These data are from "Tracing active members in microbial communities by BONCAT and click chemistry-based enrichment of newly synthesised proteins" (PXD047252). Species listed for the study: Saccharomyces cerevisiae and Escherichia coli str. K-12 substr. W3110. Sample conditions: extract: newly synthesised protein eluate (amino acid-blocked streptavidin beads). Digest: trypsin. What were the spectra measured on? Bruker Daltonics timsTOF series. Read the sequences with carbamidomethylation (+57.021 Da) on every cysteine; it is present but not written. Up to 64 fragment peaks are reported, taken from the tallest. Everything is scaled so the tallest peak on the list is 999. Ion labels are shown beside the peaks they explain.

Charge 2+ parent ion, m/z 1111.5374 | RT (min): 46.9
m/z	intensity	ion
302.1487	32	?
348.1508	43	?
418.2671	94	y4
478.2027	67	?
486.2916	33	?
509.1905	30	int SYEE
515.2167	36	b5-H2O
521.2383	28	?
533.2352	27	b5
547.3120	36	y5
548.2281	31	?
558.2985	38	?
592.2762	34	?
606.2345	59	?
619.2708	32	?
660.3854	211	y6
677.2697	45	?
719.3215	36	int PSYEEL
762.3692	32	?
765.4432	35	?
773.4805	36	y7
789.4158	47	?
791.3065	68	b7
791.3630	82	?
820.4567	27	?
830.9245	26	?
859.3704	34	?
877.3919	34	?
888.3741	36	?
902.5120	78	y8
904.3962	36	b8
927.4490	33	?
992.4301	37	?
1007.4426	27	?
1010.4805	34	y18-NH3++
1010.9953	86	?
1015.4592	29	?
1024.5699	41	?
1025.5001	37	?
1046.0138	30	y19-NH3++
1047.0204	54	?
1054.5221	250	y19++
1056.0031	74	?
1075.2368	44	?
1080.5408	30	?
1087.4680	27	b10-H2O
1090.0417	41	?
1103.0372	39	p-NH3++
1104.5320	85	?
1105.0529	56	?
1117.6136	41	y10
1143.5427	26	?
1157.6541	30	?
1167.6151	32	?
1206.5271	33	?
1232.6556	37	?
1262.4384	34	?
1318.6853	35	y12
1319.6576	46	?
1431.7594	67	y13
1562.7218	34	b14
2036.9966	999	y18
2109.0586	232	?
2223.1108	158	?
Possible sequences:
* [Carbamyl]-AAPSYEELSNSQELLETGIK, probability 0.90
Elemental formula: C95H152N24O37; Mass error: -6.6 ppm; Share of listed intensity explained: 52%; Bond coverage: 11 of 19; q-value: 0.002; Protein: ATP synthase subunit beta (atpD, P0ABB6); Measured neutral mass: 2221.060 Da